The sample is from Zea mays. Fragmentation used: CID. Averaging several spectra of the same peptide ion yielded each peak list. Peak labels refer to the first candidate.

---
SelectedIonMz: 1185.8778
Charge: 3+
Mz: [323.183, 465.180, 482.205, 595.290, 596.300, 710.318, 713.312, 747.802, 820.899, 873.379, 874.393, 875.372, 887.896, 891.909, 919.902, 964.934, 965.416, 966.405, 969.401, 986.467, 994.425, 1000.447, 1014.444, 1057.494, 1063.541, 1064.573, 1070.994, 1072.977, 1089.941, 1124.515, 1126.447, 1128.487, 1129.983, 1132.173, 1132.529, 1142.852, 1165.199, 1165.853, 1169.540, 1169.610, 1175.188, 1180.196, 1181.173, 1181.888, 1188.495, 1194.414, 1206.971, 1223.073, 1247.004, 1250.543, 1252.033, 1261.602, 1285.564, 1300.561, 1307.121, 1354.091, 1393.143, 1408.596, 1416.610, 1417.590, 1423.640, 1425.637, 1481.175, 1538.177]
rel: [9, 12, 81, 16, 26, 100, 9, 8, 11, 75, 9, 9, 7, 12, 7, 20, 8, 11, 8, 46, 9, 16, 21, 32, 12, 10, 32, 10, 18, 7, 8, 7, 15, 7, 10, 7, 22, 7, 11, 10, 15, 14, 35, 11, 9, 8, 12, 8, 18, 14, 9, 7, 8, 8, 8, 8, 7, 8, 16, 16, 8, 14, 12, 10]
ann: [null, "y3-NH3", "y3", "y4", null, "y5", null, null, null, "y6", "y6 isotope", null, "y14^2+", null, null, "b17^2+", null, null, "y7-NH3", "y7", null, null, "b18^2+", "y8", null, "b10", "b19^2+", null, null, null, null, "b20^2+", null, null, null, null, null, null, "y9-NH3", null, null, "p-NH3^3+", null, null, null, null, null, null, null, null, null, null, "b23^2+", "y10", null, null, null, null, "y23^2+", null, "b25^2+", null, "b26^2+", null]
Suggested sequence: N[Deamidated]ATLSVHQLVENADQC[Carbamidomethyl]M[Oxidation]VLDNEALYDIC[Carbamidomethyl]FR (tentative) or NATLSVHQLVEN[Deamidated]ADQC[Carbamidomethyl]M[Oxidation]VLDNEALYDIC[Carbamidomethyl]FR (doubtful) or NATLSVHQLVENADQ[Deamidated]C[Carbamidomethyl]M[Oxidation]VLDNEALYDIC[Carbamidomethyl]FR (doubtful)
The doubt is over which residue is modified.